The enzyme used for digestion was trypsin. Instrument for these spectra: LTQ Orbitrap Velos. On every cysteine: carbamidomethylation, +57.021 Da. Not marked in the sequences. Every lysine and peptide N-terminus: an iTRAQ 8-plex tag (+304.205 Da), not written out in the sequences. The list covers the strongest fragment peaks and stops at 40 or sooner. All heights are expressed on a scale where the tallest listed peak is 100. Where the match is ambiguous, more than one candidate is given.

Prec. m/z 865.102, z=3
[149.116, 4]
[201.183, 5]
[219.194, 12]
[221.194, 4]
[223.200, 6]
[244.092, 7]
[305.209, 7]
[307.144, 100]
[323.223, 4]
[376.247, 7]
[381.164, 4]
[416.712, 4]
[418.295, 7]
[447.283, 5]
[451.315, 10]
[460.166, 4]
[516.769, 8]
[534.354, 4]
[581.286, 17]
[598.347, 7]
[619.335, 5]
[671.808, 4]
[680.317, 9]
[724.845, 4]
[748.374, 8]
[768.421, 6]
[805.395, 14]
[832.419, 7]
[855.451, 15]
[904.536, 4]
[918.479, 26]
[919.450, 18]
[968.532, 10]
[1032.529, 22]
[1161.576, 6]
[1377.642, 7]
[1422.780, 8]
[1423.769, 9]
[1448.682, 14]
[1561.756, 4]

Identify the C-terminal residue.
Lysine (K).

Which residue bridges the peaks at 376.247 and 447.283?
Gap of 71.036 observed, consistent with residue mass 71.037 for alanine (A).

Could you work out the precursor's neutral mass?
Subtract 1.00728 from the m/z and multiply the result by 3: 2592.284 Da.

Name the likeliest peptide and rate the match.
AAGDEGLNETDAILSSM(ox)M(ox)K (confidence 99%)

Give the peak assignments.
m/z 244.092: internal NE
m/z 305.209: tag ion
m/z 376.247: b1
m/z 416.712: y4^2+
m/z 447.283: b2
m/z 451.315: y1
m/z 460.166: internal NETD
m/z 516.769: y6^2+
m/z 534.354: y2-CH4SO
m/z 598.347: y2
m/z 619.335: b4
m/z 748.374: b5
m/z 768.421: y4-CH4SO
m/z 805.395: b6
m/z 832.419: y4
m/z 855.451: y5-CH4SO
m/z 918.479: b7
m/z 919.450: y5
m/z 968.532: y6-CH4SO
m/z 1032.529: b8
m/z 1161.576: b9
m/z 1377.642: b11
m/z 1448.682: b12
m/z 1561.756: b13

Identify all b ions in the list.
b1, b2, b4, b5, b6, b7, b8, b9, b11, b12 and b13.